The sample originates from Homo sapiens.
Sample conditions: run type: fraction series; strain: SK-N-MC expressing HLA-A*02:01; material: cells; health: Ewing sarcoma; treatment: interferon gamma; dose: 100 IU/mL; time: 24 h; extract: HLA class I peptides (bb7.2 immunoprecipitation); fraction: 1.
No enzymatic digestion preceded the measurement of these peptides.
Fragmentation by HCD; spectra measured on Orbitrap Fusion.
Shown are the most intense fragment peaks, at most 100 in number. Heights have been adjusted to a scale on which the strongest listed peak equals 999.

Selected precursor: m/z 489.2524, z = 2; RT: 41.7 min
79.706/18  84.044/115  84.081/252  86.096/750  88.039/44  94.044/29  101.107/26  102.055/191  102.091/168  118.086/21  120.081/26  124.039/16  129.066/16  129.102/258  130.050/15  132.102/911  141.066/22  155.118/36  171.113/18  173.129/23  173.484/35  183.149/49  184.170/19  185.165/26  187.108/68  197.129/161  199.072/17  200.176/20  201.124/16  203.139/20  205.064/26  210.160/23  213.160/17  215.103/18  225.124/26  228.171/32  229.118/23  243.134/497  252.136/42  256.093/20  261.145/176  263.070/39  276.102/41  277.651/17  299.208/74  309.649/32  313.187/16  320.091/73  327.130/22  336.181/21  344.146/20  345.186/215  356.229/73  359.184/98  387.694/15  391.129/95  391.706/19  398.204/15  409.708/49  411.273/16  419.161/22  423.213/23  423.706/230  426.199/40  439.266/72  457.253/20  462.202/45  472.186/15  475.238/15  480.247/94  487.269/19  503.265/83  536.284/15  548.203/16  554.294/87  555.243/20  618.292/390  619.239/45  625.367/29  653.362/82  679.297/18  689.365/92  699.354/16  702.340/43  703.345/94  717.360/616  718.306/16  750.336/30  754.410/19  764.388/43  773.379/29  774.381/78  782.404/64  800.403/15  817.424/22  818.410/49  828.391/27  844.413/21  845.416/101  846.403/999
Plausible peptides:
#1 KVAGM[Oxidation]DVEL - firm
Intensity explained: 76%
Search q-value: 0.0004
Source protein: 14-3-3 protein epsilon (YWHAE, P62258)
Position in protein: 29-37
Peak identities:
m/z 84.044: imm(E-H2O)
m/z 84.081: imm(K-NH3)
m/z 86.096: imm(L/I)
m/z 88.039: imm(D)
m/z 101.107: a1
m/z 102.055: imm(E)
m/z 129.066: int AG
m/z 132.102: y1
m/z 171.113: int VA
m/z 187.108: int DV-CO
m/z 200.176: a2
m/z 201.124: int VE-CO
m/z 205.064: int GM[Oxidation]
m/z 210.160: b2-H2O
m/z 215.103: int DV
m/z 228.171: b2
m/z 229.118: int VE
m/z 243.134: y2-H2O
m/z 252.136: b5++
m/z 261.145: y2
m/z 263.070: int M[Oxidation]D
m/z 276.102: int AGM[Oxidation]
m/z 299.208: b3
m/z 309.649: b6++
m/z 320.091: int GM[Oxidation]D
m/z 344.146: int DVE
m/z 356.229: b4
m/z 359.184: b7++
m/z 391.129: int AGM[Oxidation]D
m/z 419.161: int GM[Oxidation]DV
m/z 423.706: b8++
m/z 439.266: b5-CH4SO
m/z 457.253: prec-CH4SO++
m/z 475.238: y4
m/z 480.247: prec-H2O++
m/z 503.265: b5
m/z 554.294: b6-CH4SO
m/z 618.292: b6
m/z 653.362: b7-CH4SO
m/z 679.297: y6
m/z 689.365: a7
m/z 699.354: b7-H2O
m/z 717.360: b7
m/z 750.336: y7
m/z 782.404: b8-CH4SO
m/z 818.410: a8
m/z 828.391: b8-H2O
m/z 846.403: b8